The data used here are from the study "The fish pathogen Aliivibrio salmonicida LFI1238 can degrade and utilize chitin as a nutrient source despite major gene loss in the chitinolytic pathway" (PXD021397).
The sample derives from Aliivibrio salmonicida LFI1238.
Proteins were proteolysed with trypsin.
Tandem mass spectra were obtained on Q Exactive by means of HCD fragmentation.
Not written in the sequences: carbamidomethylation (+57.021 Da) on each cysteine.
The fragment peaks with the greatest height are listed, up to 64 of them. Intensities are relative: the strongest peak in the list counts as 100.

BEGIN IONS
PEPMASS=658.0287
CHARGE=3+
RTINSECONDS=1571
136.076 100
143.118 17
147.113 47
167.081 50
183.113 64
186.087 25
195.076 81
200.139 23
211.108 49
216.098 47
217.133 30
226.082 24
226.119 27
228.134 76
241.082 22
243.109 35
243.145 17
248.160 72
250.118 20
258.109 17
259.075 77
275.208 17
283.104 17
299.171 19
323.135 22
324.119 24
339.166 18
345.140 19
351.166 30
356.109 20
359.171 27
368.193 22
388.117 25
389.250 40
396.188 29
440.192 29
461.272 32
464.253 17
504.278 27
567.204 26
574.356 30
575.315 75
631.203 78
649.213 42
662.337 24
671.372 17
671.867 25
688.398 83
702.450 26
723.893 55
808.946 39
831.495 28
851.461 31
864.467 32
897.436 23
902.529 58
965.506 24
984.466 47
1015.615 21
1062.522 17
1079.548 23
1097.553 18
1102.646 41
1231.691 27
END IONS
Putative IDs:
#1 LNQGLSQESLAEKINVTK	very high
Chemical formula: C84H146N24O30; Calculated mass: 1971.0637 Da; Precursor mass error: +0.3 ppm; Explained intensity: 35%; Bonds covered: 13 of 17; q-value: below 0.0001; Organism: Aliivibrio salmonicida; Measured neutral mass: 1971.064 Da
Peak annotations: 147.113 = y1; 200.139 = a2; 211.108 = b2-NH3; 228.134 = b2; 248.160 = y2; 299.171 = internal QGL; 339.166 = b3-NH3; 345.140 = internal SQE; 396.188 = b4-NH3; 461.272 = y4; 574.356 = y5; 671.372 = y12-H2O^2; 671.867 = y12-NH3^2; 702.450 = y6; 723.893 = y13^2; 808.946 = y15^2; 831.495 = y7; 864.467 = y16-NH3^2; 902.529 = y8; 1015.615 = y9; 1102.646 = y10; 1231.691 = y11
Probably co-isolated: QM[Oxidation]EEDPFNNYLADNKK, 3+, precursor 657.96. Ions: 275.208 = y2; 389.250 = y3; 504.278 = y4; 575.315 = y5; 649.213 = b5; 688.398 = y6; 851.461 = y7; 965.506 = y8; 1079.548 = y9